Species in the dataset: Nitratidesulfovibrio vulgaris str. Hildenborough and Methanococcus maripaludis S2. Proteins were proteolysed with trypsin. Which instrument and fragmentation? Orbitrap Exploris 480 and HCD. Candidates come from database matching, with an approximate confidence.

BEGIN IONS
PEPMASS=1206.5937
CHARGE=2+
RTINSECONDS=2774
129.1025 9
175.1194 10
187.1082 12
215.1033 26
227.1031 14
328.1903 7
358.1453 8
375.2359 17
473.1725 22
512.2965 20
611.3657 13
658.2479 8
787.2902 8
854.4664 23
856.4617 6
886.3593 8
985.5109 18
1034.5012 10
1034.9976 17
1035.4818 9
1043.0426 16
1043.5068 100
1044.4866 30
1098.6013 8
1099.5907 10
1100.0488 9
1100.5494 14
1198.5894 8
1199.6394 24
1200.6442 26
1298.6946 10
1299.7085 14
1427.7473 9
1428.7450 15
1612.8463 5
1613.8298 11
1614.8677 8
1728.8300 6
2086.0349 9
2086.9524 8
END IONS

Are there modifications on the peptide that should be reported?
Nope.

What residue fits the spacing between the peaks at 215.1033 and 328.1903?
Measured gap 113.0870 versus residue mass 113.0841: a match to leucine or isoleucine (L/I).

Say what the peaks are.
* 175.1194 = y1
* 375.2359 = y3
* 512.2965 = y4
* 611.3657 = y5
* 854.4664 = y7
* 985.5109 = y8
* 1098.6013 = y9
* 1199.6394 = y10
* 1427.7473 = y12
* 1612.8463 = y14
* 215.1033 = b2
* 328.1903 = b3
* 187.1082 = a2
* 358.1453 = internal-PEM
* 473.1725 = internal-PEMD
* 658.2479 = internal-PEMDGQ
* 1200.6442 = y10 M+1
* 1428.7450 = y12 M+1

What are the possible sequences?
{"DVIPEMDGQEVTLMGWVHSIR": "almost certain, 99%"}

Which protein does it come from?
Aspartate--tRNA(Asp/Asn) ligase (aspS, Q6LWU0, Methanococcus maripaludis), residues 15 to 35.

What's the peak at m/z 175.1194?
The annotation at m/z 175.1194 is y1, which stands for the last residue (R), charge 1+.

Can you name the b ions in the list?
b2 and b3.

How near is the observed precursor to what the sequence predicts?
Calc. m/z 1206.5880, error +4.8 ppm.